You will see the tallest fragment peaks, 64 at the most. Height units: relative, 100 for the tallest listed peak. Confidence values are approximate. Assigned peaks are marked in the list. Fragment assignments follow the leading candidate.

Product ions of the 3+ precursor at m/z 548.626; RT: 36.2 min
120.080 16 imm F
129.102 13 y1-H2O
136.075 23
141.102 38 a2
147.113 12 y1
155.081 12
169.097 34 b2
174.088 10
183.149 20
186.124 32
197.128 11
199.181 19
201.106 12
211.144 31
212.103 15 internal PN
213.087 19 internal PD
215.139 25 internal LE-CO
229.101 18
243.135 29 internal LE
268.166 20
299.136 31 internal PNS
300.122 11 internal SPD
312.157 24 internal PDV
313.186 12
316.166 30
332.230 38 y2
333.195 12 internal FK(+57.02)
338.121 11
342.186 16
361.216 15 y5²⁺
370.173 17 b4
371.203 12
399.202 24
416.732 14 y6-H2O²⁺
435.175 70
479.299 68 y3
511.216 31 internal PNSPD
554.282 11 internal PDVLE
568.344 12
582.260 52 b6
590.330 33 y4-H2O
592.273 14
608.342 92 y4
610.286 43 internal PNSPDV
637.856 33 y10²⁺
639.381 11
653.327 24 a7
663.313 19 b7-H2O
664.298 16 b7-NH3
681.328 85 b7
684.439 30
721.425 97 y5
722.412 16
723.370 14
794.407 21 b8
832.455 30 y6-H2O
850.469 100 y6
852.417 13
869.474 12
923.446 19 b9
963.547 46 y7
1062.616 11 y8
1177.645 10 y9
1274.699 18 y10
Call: APNSPDVLEIEFK(+57.02)K
Posterior probability: 0.90
Modifications: carbamidomethylation on K13
Formula: C74H118N18O24
Bonds covered: 11 of 13
Source protein: Argininosuccinate synthase (Ass1, P16460)

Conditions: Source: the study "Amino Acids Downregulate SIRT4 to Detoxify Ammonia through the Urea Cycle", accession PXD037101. Species: Mus musculus. Sample conditions: material: liver; extract: carbamyl-lysine peptide immunoenrichment. The protease used was trypsin. Which instrument and fragmentation? Orbitrap Fusion Lumos and HCD.